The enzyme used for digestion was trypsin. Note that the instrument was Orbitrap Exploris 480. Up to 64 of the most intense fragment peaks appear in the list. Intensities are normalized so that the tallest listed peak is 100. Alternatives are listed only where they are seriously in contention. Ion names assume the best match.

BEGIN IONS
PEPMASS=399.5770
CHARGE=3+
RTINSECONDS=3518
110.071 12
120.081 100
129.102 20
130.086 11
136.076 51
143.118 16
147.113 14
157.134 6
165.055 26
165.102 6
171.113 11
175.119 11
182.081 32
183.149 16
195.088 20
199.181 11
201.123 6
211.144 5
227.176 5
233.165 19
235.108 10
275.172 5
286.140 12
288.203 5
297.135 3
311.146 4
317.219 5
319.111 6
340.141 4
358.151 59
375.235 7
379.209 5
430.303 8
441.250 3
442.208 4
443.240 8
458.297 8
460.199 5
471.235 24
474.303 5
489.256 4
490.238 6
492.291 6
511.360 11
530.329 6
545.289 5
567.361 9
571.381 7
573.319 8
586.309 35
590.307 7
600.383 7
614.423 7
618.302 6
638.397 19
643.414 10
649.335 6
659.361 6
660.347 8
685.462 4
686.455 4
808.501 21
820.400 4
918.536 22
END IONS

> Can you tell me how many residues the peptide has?
A total of 11 residues.

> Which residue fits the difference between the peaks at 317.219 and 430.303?
The difference is 113.084, which corresponds to leucine or isoleucine (L/I), residue mass 113.084.

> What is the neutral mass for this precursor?
1195.709 Da, from (m/z − 1.00728) × 3.

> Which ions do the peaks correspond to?
147.113 is y1 +K, 317.219 is y3 +GI, 430.303 is y4 +I, 567.361 is y5 +H, 638.397 is y6 +A, 808.501 is y8 +GI, 129.102 is y1-H2O, 130.086 is y1-NH3, 233.165 is a2, 379.209 is GIAH internal, 110.071 is imm. H, 120.081 is imm. F

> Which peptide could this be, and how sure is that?
LFQGIAHIGIK (prob. 99%)

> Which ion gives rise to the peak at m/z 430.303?
That peak, m/z 430.303, is y4: the last 4 residues (IGIK), charge 1+.

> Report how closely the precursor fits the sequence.
Against the calculated m/z of 399.5765, the error is +1.2 ppm.

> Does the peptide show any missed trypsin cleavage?
Missed sites: 0.

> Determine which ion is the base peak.
The annotation at m/z 120.081 is imm. F, which stands for the immonium ion of phenylalanine.